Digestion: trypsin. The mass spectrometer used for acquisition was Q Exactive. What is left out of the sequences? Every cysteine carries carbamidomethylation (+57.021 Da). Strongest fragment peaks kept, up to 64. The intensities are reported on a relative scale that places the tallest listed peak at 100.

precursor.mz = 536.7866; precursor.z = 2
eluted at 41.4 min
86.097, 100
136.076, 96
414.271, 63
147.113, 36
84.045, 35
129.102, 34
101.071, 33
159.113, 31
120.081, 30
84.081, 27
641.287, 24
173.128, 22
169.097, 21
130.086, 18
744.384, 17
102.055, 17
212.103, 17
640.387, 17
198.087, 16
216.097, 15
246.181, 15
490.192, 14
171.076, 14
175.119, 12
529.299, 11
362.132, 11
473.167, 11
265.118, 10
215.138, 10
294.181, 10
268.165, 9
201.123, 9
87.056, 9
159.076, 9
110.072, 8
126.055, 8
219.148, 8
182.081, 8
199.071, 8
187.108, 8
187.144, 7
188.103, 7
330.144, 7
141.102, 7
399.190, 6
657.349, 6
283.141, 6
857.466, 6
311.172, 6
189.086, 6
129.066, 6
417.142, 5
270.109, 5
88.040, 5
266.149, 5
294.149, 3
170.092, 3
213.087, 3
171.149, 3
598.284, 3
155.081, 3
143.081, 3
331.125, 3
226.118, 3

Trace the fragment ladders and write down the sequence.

The 2+ precursor ion, m/z 536.7866, has neutral mass 1071.559 Da.

y ions read from the C-terminal end; the starting point is water plus a proton (19.018):
y1 147.113: +128.095 = K
y2 246.181: +99.068 = V
y4 414.271: +168.090 = a gap (could be A + P, in either order)
y5 529.299: +115.028 = D
y6 657.349: +128.050 = Q
y7 744.384: +87.035 = S
y8 857.466: +113.082 = L/I
Going from the last y ion to the whole peptide (MH+): 215.10 = a gap (could be N + T, or Q + S, in either order)

The steps fix <215.10>LSQD<168.090>VK, where a mass stands for residues that they leave open. Any L could be I.

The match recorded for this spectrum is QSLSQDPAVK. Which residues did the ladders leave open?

QS weighs 215.091, for the gap of 215.10.
PA weighs 168.090, for the gap of 168.090.
Calculated mass 1071.556 Da; observed 1071.559 Da.

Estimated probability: 0.99
Peak identities:
- imm Q-NH3, 84.05
- imm K-NH3, 84.08
- imm L/I, 86.10
- imm D, 88.04
- a1, 101.07
- y1-H2O, 129.10
- y1-NH3, 130.09
- y1, 147.11
- a2, 188.10
- b2-H2O, 198.09
- b2-NH3, 199.07
- b2, 216.10
- y2, 246.18
- PAV internal, 268.17
- b3-H2O, 311.17
- SQD internal, 331.13
- b4-NH3, 399.19
- y4, 414.27
- y5, 529.30
- b6-H2O, 641.29
- y6, 657.35
- y7, 744.38
- y8, 857.47